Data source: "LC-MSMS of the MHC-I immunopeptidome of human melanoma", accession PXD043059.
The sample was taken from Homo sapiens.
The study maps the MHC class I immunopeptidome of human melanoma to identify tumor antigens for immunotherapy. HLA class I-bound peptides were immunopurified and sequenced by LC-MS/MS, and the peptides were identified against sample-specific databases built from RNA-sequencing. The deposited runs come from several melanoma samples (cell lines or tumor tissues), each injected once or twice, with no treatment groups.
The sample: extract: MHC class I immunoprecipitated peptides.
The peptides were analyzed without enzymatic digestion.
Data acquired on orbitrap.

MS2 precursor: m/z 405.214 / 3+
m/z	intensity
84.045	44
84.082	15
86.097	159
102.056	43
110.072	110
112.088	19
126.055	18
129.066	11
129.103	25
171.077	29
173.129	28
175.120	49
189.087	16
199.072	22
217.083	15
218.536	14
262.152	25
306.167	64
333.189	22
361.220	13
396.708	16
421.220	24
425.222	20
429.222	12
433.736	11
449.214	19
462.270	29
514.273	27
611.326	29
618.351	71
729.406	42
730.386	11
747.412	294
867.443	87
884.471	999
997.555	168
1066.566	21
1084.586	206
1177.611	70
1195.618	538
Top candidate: ESIHERTVSR
Conf.: very strong
PTMs: none | Calculated mass: 1212.6211 Da | Intensity explained: 70% | Cleavages seen: 8 of 9 | Measured neutral mass: 1212.620 Da | Residues the ladder does not order: E5-R6
Ions assigned: 884.471: y7; 747.412: y6; 1084.586: y9; 997.555: y8; 86.097: L/I immonium; 110.072: H immonium; 867.443: y7-NH3; 175.120: y1; 84.045: E-H2O immonium; 102.056: a1; 729.406: y6-H2O; 462.270: y4; 262.152: y2; 199.072: b2-H2O; 333.189: y8+++; 449.214: b4-H2O; 112.088: R-NH3 immonium; 189.087: a2; 217.083: b2; 361.220: y3; 433.736: y7-H2O++; 730.386: y6-NH3